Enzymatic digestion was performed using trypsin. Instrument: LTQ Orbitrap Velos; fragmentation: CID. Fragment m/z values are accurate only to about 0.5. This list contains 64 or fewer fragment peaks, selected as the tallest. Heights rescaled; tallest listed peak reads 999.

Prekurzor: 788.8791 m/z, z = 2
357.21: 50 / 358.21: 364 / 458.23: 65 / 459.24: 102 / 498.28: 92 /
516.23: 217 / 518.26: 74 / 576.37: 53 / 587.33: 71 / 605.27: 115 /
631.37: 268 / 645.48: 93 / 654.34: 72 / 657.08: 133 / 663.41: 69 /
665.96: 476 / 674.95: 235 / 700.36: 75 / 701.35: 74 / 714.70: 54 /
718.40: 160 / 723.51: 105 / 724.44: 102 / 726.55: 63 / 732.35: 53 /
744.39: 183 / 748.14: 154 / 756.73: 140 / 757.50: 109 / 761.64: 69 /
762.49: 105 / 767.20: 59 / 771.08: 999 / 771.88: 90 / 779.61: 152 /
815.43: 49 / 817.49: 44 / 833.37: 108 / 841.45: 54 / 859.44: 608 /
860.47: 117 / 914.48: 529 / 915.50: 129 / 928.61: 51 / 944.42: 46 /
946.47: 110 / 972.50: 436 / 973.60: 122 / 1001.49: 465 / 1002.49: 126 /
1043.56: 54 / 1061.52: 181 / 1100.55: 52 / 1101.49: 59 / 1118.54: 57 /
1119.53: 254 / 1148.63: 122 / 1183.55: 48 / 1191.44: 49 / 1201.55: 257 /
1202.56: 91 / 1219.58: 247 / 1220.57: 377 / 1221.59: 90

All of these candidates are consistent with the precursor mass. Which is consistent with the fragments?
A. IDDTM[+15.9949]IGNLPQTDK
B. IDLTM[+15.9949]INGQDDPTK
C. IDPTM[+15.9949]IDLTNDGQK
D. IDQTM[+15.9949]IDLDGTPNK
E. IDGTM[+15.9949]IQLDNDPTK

Chosen: D (IDQTM[+15.9949]IDLDGTPNK). Totals of matched b and y ions: 5 for A, 4 for B, 3 for C, 20 for D and 3 for E.

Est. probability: 99%
Annotated peaks:
mz,ion
357.21,b3
358.21,y3
458.23,b4
459.24,y4
498.28,y5-H2O
516.23,y5
587.33,b5-H2O
605.27,b5
631.37,y6
665.96,y12-H2O 2+
674.95,y12 2+
700.36,b6-H2O
718.40,b6
723.51,y13-H2O 2+
732.35,y13 2+
744.39,y7
815.43,b7-H2O
833.37,b7
841.45,y8-H2O
859.44,y8
860.47,y8 M+1
946.47,b8
972.50,y9
973.60,y9 M+1
1043.56,b9-H2O
1061.52,b9
1100.55,b10-H2O
1118.54,b10
1119.53,y10
1201.55,b11-H2O
1219.58,b11
1220.57,y11
1221.59,y11 M+1